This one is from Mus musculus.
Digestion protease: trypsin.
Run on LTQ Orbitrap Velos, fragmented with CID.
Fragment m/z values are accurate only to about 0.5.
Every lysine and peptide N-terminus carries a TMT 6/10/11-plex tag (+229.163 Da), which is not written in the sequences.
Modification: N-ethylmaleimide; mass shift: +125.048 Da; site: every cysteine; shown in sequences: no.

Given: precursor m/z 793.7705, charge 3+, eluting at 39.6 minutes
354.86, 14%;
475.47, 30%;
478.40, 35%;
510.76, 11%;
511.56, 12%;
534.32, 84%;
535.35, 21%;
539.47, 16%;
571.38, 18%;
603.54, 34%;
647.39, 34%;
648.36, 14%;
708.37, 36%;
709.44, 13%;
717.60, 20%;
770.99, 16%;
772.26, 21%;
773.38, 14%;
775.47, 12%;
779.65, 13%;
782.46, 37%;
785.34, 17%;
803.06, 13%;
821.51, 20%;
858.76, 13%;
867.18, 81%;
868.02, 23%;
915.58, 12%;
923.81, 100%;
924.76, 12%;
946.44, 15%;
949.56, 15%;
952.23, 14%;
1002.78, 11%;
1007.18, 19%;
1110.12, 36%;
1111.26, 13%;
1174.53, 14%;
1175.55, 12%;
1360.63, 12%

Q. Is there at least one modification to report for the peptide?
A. No modifications to list.

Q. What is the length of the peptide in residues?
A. 17 residues.

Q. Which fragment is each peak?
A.
- 534.32: y(3) +GTK
- 647.39: y(4) +I
- 775.47: y(5) +Q
- 946.44: y(7) +GN
- 1174.53: y(8) +C
- 571.38: b(3) +EIV
- 708.37: b(4) +H
- 354.86: b(4)++
- 821.51: b(5) +I
- 949.56: b(6) +Q
- 475.47: b(6)++
- 510.76: b(7)++ +A
- 539.47: b(8)++ +G
- 603.54: b(9)++ +Q
- 717.60: b(10)++ +C
- 803.06: b(12)++ +GN
- 867.18: b(13)++ +Q
- 923.81: b(14)++ +I
- 952.23: b(15)++ +G
- 770.99: y(12)-H2O++
- 1002.78: b(16)++ or y(16)-NH3++
- 535.35: y(3) M+1
- 648.36: y(4) M+1
- 709.44: b(4) M+1
- 1175.55: y(8) M+1

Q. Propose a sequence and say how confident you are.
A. EIVHIQAGQCGNQIGTK
Probability: 99%

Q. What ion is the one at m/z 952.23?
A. m/z 952.23 is due to b(15)++, that is, the first 15 residues (EIVHIQAGQCGNQIG), charge 2+.

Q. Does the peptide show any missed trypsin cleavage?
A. None present.

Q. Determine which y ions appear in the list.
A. y3, y4, y5, y7 and y8.

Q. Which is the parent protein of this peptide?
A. Tubulin beta-6 chain (Tubb6, Q922F4), residues 3 to 19.